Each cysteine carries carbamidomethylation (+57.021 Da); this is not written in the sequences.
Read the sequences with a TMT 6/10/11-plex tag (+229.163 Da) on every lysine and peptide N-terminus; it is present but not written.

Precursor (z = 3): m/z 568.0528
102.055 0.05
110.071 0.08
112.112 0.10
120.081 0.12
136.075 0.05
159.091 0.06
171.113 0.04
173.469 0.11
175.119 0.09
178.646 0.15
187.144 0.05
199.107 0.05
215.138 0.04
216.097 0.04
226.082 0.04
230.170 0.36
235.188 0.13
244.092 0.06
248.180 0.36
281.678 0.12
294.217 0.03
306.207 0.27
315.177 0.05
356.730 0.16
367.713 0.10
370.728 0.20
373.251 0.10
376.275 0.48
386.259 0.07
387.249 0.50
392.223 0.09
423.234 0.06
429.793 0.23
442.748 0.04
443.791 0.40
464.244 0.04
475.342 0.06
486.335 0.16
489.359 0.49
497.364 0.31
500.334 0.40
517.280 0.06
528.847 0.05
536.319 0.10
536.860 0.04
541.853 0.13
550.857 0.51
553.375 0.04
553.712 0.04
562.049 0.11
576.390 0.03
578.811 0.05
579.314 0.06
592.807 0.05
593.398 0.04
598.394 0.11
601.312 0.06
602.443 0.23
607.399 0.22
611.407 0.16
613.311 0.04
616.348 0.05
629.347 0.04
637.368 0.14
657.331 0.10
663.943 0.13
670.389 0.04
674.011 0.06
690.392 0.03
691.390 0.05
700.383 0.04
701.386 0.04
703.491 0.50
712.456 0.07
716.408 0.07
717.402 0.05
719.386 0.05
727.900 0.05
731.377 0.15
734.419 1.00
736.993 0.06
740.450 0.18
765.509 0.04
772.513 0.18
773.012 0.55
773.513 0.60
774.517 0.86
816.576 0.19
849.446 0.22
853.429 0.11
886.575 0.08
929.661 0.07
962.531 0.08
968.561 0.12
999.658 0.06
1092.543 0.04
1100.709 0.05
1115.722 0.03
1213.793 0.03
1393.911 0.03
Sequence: KGEIITILK - almost certain
Modified residues: only the fixed ones; Chemical formula: C71[13C]12H147N14[15N]3O19; Monoisotopic mass: 1701.1373 Da; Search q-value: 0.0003; Organism: Chaetomium thermophilum; Neutral mass: 1701.137 Da; Stretches of unproven order: G2-E3
Annotated peaks: 102.055 (imm(E)); 230.170 (intact tag); 294.217 (b(1)++); 376.275 (y(1)+); 387.249 (b(3)++); 443.791 (b(4)++); 489.359 (y(2)+); 500.334 (b(5)++); 541.853 (b(6)-H2O++); 550.857 (b(6)++); 562.049 (prec-H2O+++); 598.394 (b(7)-H2O++); 602.443 (y(3)+); 607.399 (b(7)++); 663.943 (b(8)++); 703.491 (y(4)+); 816.576 (y(5)+); 886.575 (b(4)+); 929.661 (y(6)+); 999.658 (b(5)+); 1100.709 (b(6)+); 1115.722 (y(8)+); 1213.793 (b(7)+)

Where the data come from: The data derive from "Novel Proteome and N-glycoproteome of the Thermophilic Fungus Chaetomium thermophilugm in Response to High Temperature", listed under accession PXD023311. This sample is of Thermochaetoides thermophila origin. Recorded for this sample: strain: CGMCC 3.17990; material: mycelium; medium: CCM medium; time: 3 days growth; temperature: 30, 50 and 55 °C mixed in one TMT set; fraction: 6. The peptides come from proteins digested with trypsin. Instrument and fragmentation method: Q Exactive Plus, HCD.